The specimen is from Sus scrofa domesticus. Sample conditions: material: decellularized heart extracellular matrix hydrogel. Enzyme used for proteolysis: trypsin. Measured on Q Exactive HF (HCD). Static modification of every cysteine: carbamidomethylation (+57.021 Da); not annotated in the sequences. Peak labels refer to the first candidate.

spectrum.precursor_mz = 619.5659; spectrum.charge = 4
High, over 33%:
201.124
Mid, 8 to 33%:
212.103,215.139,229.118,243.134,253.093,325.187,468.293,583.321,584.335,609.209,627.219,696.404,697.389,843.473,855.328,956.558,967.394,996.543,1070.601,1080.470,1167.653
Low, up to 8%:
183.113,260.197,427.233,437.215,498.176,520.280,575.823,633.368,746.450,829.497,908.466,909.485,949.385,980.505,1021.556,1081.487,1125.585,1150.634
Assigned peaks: y2 +LK = 260.197, y4 +HA = 468.293, y5 +D = 583.321, y6 +L = 696.404, y7 +F = 843.473, y8 +L = 956.558, y9 +N = 1070.601, y10 +P = 1167.653, y10^2+ = 584.335, b2 +DI = 229.118, b7 = 855.328, y10-NH3 = 1150.634, y10-NH3^2+ = 575.823, a2 = 201.124, internal PN = 212.103, internal HD = 253.093, internal LPN = 325.187, internal LDHA = 437.215, internal NMHD = 498.176
Potential peptides: {"DIENMHDPVSGLPNLFLDHALK": 0.90}
Theoretical neutral mass: 2474.2264 Da
Precursor error: +3.3 ppm
Cleavages seen: 10 of 21
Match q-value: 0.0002
Residues whose order the peaks leave open: D1-I2, E3-D7, P8-L12, H19-A20, L21-K22
Further peaks fit a co-eluting peptide: IESYIIEMLK/2 at m/z 619.84, with b2 = 243.134, y4 = 520.280, y5 = 633.368, y6 = 746.450, y8 = 996.543, y9 = 1125.585